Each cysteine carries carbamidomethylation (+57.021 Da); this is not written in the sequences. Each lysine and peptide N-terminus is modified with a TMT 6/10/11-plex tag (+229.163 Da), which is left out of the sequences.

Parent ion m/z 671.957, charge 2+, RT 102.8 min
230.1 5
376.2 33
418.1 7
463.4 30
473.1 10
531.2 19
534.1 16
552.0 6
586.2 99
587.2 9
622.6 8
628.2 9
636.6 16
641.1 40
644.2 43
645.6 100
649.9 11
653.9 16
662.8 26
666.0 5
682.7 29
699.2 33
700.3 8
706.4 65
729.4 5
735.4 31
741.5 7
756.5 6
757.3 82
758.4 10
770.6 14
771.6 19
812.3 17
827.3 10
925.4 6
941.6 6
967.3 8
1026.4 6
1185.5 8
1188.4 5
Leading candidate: STLLLPIK
Chance of being right: 0.99
Other candidates: nothing close
Molecular formula: C58[13C]8H117N11[15N]2O15; Intensity explained: 50%; Source protein: Transmembrane protein 130 (Tmem130, Q6NXM3); Residues: 120-127; Organism: Mus musculus
Assigned peaks: y_1+ at 376.2 | y_3+ at 586.2 | y_4+ at 699.2 | y_5+ at 812.3 | y_6+ at 925.4 | y_6++ at 463.4 | y_7+ at 1026.4 | b_2+ at 418.1 | b_3+ at 531.2 | b_4+ at 644.2 | b_5+ at 757.3 | b_7+ at 967.3 | a_5+ at 729.4 | p-H2O++ at 662.8 | y_3+ M+1 at 587.2 | y_4+ M+1 at 700.3 | b_5+ M+1 at 758.4

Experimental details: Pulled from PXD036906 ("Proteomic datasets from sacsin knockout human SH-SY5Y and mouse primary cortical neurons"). The sample was obtained from Mus musculus. Enzyme used for proteolysis: trypsin. Fragmentation = CID. MS2 resolution: low (0.5 m/z tolerance).